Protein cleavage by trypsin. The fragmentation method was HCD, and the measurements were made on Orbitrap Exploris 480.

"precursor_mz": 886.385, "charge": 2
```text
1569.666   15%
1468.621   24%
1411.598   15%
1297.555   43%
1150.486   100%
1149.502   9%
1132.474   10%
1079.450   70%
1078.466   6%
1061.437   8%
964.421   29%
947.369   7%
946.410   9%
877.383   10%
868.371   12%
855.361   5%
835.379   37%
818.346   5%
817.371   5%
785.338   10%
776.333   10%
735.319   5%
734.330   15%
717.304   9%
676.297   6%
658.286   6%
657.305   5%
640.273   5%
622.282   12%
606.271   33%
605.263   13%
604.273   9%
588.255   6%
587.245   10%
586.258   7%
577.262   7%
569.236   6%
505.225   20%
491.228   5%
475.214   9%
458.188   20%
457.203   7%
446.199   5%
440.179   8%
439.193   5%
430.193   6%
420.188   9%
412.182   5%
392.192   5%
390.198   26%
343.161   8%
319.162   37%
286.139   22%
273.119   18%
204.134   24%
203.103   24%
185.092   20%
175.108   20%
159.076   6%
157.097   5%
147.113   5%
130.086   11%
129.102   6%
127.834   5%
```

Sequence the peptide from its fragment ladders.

The precursor is at m/z 886.385, its charge is 2+, and its neutral mass is 1770.755 Da.

The y ladder begins at 19.018 (water plus a proton) and is read from the C-terminus:
y1 147.113: +128.095 = K
y2 204.134: +57.021 = G
y3 319.162: +115.028 = tentatively D
y4 390.198: +71.036 = A
y5 505.225: +115.027 = D
y6 606.271: +101.046 = T
y7 734.330: +128.059 = Q
y8 835.379: +101.049 = T
y9 964.421: +129.042 = E
y10 1079.450: +115.029 = D
y11 1150.486: +71.036 = A
y12 1297.555: +147.069 = F
y13 1411.598: +114.043 = N
y14 1468.621: +57.023 = G
y15 1569.666: +101.045 = T
Delta mass, final y ion to intact peptide (MH+): 202.10 = a gap, perhaps A + M, or T + T

b series (read from the N-terminus; start 1.007, a proton):
b2 203.103: +202.096 = a gap, perhaps A + M, or T + T
b 475.214: +272.111 = a gap, left open
b 622.282: +147.068 = F

That gives <202.096>TGNFADETQTDA<115.028>GK; these steps do not settle the rest.

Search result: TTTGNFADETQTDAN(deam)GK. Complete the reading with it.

202.096: TT, 202.095 by calculation
115.028: N(deam), 115.027 by calculation
Calculated mass 1770.754 Da; observed 1770.755 Da.

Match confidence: 99%
Fragment matches: 1150.486 [y11], 1079.450 [y10], 1297.555 [y12], 319.162 [y3], 835.379 [y8], 606.271 [y6], 964.421 [y9], 390.198 [y4], 1468.621 [y14], 203.103 [b2], 204.134 [y2], 286.139 [b3-H2O], 505.225 [y5], 185.092 [b2-H2O], 458.188 [b5-NH3], 175.108 [a2], 273.119 [TGN internal], 1411.598 [y13], 1569.666 [y15], 734.330 [y7], 605.263 [b6-NH3], 622.282 [b6], 130.086 [y1-NH3], 785.338 [y15++], 1132.474 [y11-H2O], 776.333 [y15-H2O++], 877.383 [precursor-H2O++], 946.410 [y9-H2O], 475.214 [b5], 604.273 [b6-H2O], 717.304 [y7-NH3], 420.188 [TGNF internal], 343.161 [b4-H2O], 1061.437 [y10-H2O], 457.203 [b5-H2O], 129.102 [y1-H2O], 676.297 [b7-NH3], 159.076 [TG internal], 818.346 [y8-NH3], 147.113 [y1], 817.371 [y8-H2O], 640.273 [y12-H2O++]